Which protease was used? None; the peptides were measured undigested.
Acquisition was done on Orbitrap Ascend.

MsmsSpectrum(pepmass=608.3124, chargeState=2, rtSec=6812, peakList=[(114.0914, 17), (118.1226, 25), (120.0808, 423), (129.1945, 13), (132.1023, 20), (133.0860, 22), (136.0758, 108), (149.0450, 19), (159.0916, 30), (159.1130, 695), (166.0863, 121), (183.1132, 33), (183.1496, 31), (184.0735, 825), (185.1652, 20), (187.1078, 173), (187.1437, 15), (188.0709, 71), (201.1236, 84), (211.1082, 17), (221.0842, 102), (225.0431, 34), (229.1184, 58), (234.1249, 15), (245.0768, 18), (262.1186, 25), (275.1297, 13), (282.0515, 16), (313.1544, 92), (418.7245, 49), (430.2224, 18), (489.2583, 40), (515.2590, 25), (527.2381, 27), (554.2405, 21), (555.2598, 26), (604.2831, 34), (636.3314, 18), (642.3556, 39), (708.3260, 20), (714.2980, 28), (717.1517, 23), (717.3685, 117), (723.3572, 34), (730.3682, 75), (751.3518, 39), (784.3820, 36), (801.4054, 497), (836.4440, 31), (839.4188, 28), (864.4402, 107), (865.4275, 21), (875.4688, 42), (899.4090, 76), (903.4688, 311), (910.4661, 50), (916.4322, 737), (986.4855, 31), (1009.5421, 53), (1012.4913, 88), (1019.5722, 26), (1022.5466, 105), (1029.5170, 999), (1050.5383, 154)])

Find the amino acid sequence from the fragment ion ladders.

The precursor, m/z 608.3124 with charge state 2+, has neutral mass 1214.610 Da.

y series, reading in from the C-terminus, initial value water plus a proton (19.018):
y1 166.0863: +147.0685 = F
y2 313.1544: +147.0681 = F
y ion 730.3682: +417.2138 = residues not identified by this step
y ion 801.4054: +71.0372 = A
y ion 916.4322: +115.0268 = D
y ion 1029.5170: +113.0848 = L/I
The last y ion falls 186.10 short of MH+, which corresponds to a gap (could be S + V, in either order)

Here is the b series, read from the N-terminus and starting from a proton (1.007):
b2 187.1078: +186.1005 = a gap (could be S + V, in either order)
b ion 642.3556: +455.2478 = residues not identified by this step
b ion 903.4688: +261.1132 = a gap (could be F + N, in either order)
b ion 1050.5383: +147.0695 = F
What remains between the final b ion and the whole peptide (MH+, less water)? 147.07 = F

The complement of y 730.3682 lies 156.10 from b 642.3556: R

Sequence with mass gaps: [186.1005]LDAR[261.1132]FF. L = Leu or Ile.

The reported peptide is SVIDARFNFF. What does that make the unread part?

The gap of 186.1005 is SV, calculated 186.100.
The gap of 261.1132 is FN, calculated 261.111.
Peptide mass: 1214.608 Da (calculated).

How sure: firm
Assignments: 166.0863: y(1), 313.1544: y(2), 730.3682: y(5), 801.4054: y(6), 916.4322: y(7), 1029.5170: y(8), 515.2590: y(8)^2, 187.1078: b(2), 642.3556: b(6), 903.4688: b(8), 1050.5383: b(9), 784.3820: y(6)-17, 899.4090: y(7)-17, 1012.4913: y(8)-17, 159.1130: a(2), 875.4688: a(8), 1022.5466: a(9), 201.1236: internal-ID-28, 229.1184: internal-ID, 234.1249: internal-FN-28, 262.1186: internal-FN, 489.2583: internal-ARFN, 120.0808: Imm-F